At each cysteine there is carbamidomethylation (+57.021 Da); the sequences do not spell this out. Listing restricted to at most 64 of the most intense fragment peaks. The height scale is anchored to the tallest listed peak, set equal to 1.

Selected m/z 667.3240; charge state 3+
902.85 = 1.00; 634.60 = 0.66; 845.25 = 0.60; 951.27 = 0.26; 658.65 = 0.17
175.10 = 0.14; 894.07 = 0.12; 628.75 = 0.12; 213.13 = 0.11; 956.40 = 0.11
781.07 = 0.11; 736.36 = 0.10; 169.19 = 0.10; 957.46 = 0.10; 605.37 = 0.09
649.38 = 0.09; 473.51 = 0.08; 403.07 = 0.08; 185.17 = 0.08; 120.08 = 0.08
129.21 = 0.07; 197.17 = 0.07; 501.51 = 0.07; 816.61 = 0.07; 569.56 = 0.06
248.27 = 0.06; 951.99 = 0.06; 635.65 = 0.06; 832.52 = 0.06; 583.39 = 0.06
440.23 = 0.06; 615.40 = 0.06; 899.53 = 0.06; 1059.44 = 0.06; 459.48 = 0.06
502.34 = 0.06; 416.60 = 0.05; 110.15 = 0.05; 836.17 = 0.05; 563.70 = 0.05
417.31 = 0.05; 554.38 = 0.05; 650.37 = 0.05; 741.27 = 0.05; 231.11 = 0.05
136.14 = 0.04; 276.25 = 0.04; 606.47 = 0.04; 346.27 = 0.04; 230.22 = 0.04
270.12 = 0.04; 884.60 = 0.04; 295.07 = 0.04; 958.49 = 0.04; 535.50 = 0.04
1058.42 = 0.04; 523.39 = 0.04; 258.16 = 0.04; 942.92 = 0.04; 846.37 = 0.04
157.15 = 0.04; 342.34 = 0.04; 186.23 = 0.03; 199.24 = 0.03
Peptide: VPDGATRPHLGYMCVGNR, 99%
Chemical formula: C84H134N28O25S2
Calculated monoisotopic mass: 1998.9516 Da
Backbone bonds with an ion: 12 of 17
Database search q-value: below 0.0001
Taxon: Salmonella phage
Observed mass: 1998.950 Da
Residues the ladder does not order: T6-H9, C14-V15, G16-N17
Annotation:
- 175.10: y1
- 346.27: y3
- 605.37: y5
- 736.36: y6
- 899.53: y7
- 956.40: y8
- 535.50: y9++
- 781.07: y13++
- 816.61: y14++
- 845.25: y15++
- 902.85: y16++
- 951.27: y17++
- 634.60: y17+++
- 197.17: b2
- 440.23: b5
- 157.15: y1-H2O
- 169.19: a2
- 110.15: imm(H)
- 136.14: imm(Y)
- 606.47: y5 iso1

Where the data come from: The specimen is from Salmonella phage SPN3US. The sample: material: cells; medium: M9CA medium with glucose. Proteins were digested with trypsin. The instrument in this experiment was Orbitrap Fusion Lumos. Low-resolution MS/MS; allow 0.5 m/z on fragment masses.